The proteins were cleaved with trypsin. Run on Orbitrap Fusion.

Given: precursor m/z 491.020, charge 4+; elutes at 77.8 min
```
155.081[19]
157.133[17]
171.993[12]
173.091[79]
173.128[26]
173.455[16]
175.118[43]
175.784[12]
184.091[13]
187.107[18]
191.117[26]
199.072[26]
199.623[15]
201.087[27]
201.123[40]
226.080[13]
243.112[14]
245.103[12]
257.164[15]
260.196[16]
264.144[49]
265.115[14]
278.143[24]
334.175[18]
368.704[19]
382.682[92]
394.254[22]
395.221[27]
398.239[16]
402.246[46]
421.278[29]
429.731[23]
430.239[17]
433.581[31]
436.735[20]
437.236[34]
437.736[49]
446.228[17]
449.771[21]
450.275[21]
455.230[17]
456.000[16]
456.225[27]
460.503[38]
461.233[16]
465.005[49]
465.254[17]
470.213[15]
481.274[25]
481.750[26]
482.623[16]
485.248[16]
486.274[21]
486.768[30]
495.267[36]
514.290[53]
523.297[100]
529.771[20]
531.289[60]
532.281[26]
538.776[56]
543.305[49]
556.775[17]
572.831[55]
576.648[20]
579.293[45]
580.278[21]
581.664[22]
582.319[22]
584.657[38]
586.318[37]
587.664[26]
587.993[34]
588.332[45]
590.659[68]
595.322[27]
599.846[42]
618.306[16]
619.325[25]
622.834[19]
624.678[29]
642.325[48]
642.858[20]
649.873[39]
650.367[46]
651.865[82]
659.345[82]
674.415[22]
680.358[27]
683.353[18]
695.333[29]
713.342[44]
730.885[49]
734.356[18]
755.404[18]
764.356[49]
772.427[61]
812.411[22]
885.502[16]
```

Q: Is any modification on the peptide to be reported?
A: None.

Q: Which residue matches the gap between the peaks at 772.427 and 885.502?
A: The separation is 113.075, consistent with leucine or isoleucine (L/I) at residue mass 113.084.

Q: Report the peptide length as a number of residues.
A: 17 residues long.

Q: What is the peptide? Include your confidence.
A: AELEGRVPHSIIQENLR - 0.99

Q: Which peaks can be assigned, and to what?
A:
| m/z | ion |
|---|---|
| 173.09 | a2 |
| 175.12 | y1 |
| 201.09 | b2 |
| 402.25 | y3 |
| 495.27 | b9++ |
| 529.77 | b10-H2O++ |
| 531.29 | y4 |
| 538.78 | b10++ |
| 586.32 | b11-H2O++ |
| 587.66 | y15+++ |
| 587.99 | y15+++ iso1 |
| 588.33 | y15+++ iso2 |
| 595.32 | b11++ |
| 642.33 | y5-NH3 |
| 642.86 | b12-H2O++ |
| 651.87 | b12++ |
| 659.35 | y5 |
| 755.40 | b7 |
| 772.43 | y6 |
| 885.50 | y7 |

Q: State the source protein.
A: DUF1700 domain-containing protein (ABID13_003166, A0A3E2VJQ0, Enterocloster citroniae), residues 12 to 28 (not unique: other genes encoding it, 1).